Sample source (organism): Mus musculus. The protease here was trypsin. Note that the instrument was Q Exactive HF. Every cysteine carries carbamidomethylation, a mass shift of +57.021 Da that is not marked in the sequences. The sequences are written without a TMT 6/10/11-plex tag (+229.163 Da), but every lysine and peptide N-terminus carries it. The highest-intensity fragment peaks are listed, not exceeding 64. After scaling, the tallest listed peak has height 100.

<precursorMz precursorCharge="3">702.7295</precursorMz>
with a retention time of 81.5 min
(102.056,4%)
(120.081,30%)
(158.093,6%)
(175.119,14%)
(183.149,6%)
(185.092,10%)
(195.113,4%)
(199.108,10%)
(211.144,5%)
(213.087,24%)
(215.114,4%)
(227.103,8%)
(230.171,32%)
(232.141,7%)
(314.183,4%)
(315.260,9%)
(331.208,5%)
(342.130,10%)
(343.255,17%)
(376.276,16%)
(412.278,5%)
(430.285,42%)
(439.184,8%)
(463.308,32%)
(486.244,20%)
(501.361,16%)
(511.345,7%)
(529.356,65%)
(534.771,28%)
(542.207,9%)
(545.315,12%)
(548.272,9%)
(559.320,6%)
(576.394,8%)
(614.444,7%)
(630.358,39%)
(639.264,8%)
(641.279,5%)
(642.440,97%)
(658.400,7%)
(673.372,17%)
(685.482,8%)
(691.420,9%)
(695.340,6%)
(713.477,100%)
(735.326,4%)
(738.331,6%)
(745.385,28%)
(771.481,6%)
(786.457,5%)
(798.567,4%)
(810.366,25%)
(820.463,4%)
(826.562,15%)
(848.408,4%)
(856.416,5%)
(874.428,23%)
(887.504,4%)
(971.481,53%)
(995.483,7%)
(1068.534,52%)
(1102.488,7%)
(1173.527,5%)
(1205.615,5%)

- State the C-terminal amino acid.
  Arginine, R.

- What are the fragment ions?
  immonium E: 102.056
y1-NH3+: 158.093
y1+: 175.119
LP-CO internal: 183.149
PD-CO internal: 185.092
PP internal: 195.113
PE-CO internal: 199.108
LP internal: 211.144
PD internal: 213.087
y2-NH3+: 215.114
PE internal: 227.103
whole tag: 230.171
y2+: 232.141
y3-NH3+: 314.183
a1+: 315.260
y3+: 331.208
PED internal: 342.130
b1+: 343.255
b2-H2O+: 412.278
b2+: 430.285
DPPE internal: 439.184
y9++: 486.244
a3+: 501.361
b3-H2O+: 511.345
b3+: 529.356
y10++: 534.771
PEDAE internal: 542.207
y5+: 559.320
a4+: 614.444
y6+: 630.358
PPEDAE internal: 639.264
PEDAEV internal: 641.279
b4+: 642.440
a5+: 685.482
b5+: 713.477
y7+: 745.385
a6+: 798.567
b6+: 826.562
y8-H2O+: 856.416
y8+: 874.428
y9+: 971.481
y10+: 1068.534

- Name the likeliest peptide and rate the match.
  LSVLALPDPPEDAEVVGR
Reliability: 99%
Probably co-isolated: TCGFDFSGALEDISK (3+, m/z 702.36): y1+ 376.276, y2+ 463.308, b3+ 548.272, y3+ 576.394, y4+ 691.420, b4+ 695.340, b5+ 810.366, y5+ 820.463